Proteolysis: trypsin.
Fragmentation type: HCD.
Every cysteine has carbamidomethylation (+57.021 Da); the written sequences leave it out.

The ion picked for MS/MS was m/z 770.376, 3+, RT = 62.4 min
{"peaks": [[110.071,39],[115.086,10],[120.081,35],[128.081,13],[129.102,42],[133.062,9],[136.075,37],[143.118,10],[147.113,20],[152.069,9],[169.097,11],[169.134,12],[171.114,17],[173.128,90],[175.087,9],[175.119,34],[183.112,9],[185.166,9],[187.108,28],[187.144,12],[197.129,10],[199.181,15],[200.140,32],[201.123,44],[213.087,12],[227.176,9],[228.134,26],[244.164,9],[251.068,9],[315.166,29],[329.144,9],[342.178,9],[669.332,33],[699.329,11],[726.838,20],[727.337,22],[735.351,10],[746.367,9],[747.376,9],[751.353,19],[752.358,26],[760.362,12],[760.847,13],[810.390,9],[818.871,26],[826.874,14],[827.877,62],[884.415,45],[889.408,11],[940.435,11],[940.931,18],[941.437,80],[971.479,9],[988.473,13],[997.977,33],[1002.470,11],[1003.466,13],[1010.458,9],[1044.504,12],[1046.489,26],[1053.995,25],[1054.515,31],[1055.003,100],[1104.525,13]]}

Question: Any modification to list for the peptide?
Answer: Yes, the peptide bears oxidation on W7.

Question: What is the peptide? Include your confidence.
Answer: TVNLNLW(+15.99)DTAGQEEYDRLR (high, 90%)

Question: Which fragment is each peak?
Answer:
136.075  immonium Y
173.128  a2
175.119  y1
183.112  b2-H2O
200.140  int. NL-CO
201.123  b2
228.134  int. NL
315.166  b3
342.178  int. NLN
669.332  y11++
726.838  y12++
727.337  y12++ isotope
818.871  y13-H2O++
827.877  y13++
884.415  y14++
941.437  y15++
997.977  y16++
1002.470  b17-H2O++
1046.489  y17-NH3++
1055.003  y17++
1104.525  y18++